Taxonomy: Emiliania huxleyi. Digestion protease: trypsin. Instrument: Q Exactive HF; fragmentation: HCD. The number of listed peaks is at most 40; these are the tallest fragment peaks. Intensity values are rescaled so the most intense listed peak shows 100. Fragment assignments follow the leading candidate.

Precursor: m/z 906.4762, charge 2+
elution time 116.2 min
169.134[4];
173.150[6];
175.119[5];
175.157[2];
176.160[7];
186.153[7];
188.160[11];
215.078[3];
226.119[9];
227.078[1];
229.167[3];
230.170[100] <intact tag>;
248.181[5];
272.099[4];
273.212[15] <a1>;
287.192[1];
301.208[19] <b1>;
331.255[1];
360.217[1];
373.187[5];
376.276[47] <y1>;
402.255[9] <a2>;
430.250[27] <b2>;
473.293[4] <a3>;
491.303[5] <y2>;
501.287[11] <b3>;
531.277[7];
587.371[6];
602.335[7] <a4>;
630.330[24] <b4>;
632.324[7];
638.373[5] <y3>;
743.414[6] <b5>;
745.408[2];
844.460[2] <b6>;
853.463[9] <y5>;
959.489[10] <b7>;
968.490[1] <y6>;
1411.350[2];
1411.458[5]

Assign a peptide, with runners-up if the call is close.
(tmt)-AEAELTDSQFDK(tmt)
Confidence in the match: firm

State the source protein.
Uncharacterized protein (EHUX00137_LOCUS41122, A0A7S3X021), residues 349 to 360 (shared; other genes: 1).

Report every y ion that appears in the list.
y1, y2, y3, y5 and y6.